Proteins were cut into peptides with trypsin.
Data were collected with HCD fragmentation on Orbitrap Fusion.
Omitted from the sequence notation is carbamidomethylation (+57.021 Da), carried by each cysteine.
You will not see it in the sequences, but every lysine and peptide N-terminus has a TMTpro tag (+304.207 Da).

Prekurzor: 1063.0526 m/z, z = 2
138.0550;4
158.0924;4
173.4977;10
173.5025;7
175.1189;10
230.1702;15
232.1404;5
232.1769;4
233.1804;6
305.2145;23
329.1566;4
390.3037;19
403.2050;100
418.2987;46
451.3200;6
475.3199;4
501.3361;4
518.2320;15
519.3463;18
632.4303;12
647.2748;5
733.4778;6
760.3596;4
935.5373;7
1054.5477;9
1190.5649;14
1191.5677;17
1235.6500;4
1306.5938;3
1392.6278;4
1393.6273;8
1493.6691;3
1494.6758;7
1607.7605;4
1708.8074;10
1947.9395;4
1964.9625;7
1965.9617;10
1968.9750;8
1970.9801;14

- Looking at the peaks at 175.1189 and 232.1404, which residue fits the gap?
  The separation is 57.0215, consistent with glycine (G) at residue mass 57.0215.

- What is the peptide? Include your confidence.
  LTLTSDESTLIEDGNGR
Probability: 0.99

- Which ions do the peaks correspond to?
  158.0924 → y1-NH3
175.1189 → y1
232.1404 → y2
305.2145 → cleaved tag
329.1566 → y3-NH3
390.3037 → a1
403.2050 → y4
418.2987 → b1
501.3361 → b2-H2O
518.2320 → y5
519.3463 → b2
632.4303 → b3
647.2748 → y6
733.4778 → b4
760.3596 → y7
935.5373 → b6
1054.5477 → precursor-NH3(2+)
1190.5649 → y11
1191.5677 → y11 13C
1392.6278 → y13
1493.6691 → y14

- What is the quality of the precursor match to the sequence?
  Computed m/z 1063.0508, giving +1.7 ppm error.

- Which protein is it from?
  Serine incorporator 1 (Serinc1, Q7TNK0), residues 344 to 360 (shared; other genes: 1).

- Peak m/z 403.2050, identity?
  m/z 403.2050 is due to y4, that is, the last 4 residues (GNGR), charge 1+.